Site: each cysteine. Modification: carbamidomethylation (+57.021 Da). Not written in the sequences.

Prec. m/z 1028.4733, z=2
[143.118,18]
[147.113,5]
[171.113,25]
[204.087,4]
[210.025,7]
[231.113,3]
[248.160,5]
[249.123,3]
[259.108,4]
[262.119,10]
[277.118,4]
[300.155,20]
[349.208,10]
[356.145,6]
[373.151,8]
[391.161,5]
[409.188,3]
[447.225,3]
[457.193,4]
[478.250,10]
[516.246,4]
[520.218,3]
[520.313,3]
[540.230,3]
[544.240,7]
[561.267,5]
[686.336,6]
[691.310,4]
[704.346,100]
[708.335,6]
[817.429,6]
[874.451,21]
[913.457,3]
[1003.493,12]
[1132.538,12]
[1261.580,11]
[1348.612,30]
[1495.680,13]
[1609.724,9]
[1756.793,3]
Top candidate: AVEFNFSEEEGLPEETTK, 99%
Elemental formula: C90H134N20O35
Theoretical neutral mass: 2054.9320 Da
Precursor mass error: +0.0 ppm
Bond coverage: 15 of 17
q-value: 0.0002
Protein match: EF-hand domain-containing protein (PLOB_00000802, A0ABN8N4W8)
Taxon: Porites lobata
Annotated peaks: 704.346 = y_6, 1348.612 = y_12, 171.113 = b_2, 874.451 = y_8, 300.155 = b_3, 143.118 = a_2, 1495.680 = y_13, 1132.538 = y_10, 1003.493 = y_9, 1261.580 = y_11, 349.208 = y_3, 262.119 = int(FN), 478.250 = y_4, 1609.724 = y_14, 373.151 = int(EFN-H2O), 544.240 = b_5-NH3, 686.336 = y_6-H2O, 817.429 = y_7, 356.145 = int(PEE), 708.335 = b_6, 248.160 = y_2, 147.113 = y_1, 391.161 = int(EFN), 561.267 = b_5, 259.108 = int(EF-H2O), 691.310 = b_6-NH3, 457.193 = int(PEET), 277.118 = int(EF), 409.188 = int(FNF), 249.123 = int(EF-CO), 447.225 = b_4, 1756.793 = y_15

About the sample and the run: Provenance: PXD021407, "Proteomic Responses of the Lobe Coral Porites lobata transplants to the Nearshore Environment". The sample material stems from Porites lobata. Sample details: material: coral fragment; extract: host S9 post-mitochondrial protein fraction, tryptic digest. Digestion of the proteins employed trypsin. Tandem mass spectra were obtained on Q Exactive by means of HCD fragmentation.